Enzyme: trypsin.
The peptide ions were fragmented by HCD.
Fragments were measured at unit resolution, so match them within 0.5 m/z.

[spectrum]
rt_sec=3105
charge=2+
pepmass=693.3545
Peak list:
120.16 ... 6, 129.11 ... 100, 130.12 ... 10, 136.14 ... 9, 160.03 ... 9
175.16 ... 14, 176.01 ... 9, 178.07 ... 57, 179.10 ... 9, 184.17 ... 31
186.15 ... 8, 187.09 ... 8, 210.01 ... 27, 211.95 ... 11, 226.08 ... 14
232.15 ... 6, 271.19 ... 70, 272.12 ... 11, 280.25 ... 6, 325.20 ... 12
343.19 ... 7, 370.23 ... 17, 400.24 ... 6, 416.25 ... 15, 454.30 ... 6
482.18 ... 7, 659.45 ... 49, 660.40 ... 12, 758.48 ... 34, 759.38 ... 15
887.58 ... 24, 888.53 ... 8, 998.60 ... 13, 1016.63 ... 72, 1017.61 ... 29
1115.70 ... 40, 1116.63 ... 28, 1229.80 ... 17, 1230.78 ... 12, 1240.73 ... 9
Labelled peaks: y1 = 175.16 | y2 = 232.15 | y4 = 416.25 | y7 = 659.45 | y8 = 758.48 | y9 = 887.58 | y10 = 1016.63 | y11 = 1115.70 | y12 = 1229.80 | b2 = 271.19 | b3 = 370.23 | y10-18 = 998.60 | b4-17 = 482.18 | a1 = 129.11 | y7 13C = 660.40 | y8 13C = 759.38 | y9 13C = 888.53 | y10 13C = 1017.61 | y11 13C = 1116.63 | y12 13C = 1230.78
Candidate sequences:
1) [Carbamidomethyl]-VNVEEVGGEALGR | moderate, 80%